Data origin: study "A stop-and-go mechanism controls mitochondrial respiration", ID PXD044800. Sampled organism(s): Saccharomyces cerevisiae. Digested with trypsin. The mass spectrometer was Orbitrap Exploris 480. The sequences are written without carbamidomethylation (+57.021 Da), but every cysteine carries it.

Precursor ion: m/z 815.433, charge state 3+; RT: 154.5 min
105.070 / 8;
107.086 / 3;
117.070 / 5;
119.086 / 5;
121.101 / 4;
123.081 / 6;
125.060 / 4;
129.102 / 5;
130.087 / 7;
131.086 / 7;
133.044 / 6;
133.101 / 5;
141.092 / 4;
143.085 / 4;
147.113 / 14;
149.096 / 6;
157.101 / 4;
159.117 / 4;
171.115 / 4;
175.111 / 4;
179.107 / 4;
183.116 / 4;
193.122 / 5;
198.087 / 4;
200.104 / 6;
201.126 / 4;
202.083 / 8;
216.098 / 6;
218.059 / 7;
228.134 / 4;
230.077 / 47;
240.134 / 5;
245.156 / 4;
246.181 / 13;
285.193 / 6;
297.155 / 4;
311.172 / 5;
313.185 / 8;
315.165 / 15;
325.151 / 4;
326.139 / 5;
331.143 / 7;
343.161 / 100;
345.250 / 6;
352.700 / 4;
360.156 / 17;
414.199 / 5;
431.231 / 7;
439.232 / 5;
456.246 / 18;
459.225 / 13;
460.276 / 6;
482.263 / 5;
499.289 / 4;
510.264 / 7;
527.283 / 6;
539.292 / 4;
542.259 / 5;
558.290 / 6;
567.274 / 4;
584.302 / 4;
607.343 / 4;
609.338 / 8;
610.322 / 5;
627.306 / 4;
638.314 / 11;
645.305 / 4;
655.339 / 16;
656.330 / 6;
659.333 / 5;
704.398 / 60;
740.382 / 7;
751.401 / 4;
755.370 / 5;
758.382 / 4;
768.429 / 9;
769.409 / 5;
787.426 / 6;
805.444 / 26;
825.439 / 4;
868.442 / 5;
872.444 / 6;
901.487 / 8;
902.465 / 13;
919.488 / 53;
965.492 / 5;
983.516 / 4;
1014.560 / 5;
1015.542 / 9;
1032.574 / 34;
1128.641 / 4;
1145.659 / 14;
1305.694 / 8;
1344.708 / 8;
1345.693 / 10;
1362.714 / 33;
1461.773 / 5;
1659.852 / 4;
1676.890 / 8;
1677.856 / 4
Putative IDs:
#1 NDLIAGAIGGTVGCLLNTPFDVVK (near certain, 99%)
Modifications: only the fixed ones
Calculated mass: 2443.2781 Da
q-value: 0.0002
Organism: Saccharomyces cerevisiae
Measured neutral mass: 2443.277 Da
Order not fixed by the main ion series: N1-D2, G10-T11
Ion assignments:
129.102 y1-H2O
130.087 y1-NH3
133.044 imm(C(cam))
147.113 y1
198.087 internal-NT-H2O
200.104 internal-AGA
202.083 a2
216.098 internal-NT
218.059 internal-GC
228.134 internal-LN
230.077 b2
246.181 y2
313.185 internal-IAGA
315.165 a3
325.151 b3-H2O
326.139 b3-NH3
331.143 internal-GCL
343.161 b3
345.250 y3
352.700 y6^2+
360.156 internal-PFD
456.246 b4
459.225 internal-PFDV
460.276 y4
499.289 a5
527.283 b5
558.290 internal-PFDVV
567.274 b6-NH3
584.302 b6
607.343 y5
638.314 b7-NH3
655.339 b7
704.398 y6
751.401 b8-NH3
768.429 b8
787.426 y7-H2O
805.444 y7
825.439 b9
901.487 y8-H2O
902.465 y8-NH3
919.488 y8
983.516 b11
1014.560 y9-H2O
1015.542 y9-NH3
1032.574 y9
1128.641 y10-NH3
1145.659 y10
1305.694 y11
1344.708 y12-H2O
1345.693 y12-NH3
1362.714 y12
1461.773 y13
1659.852 y16-NH3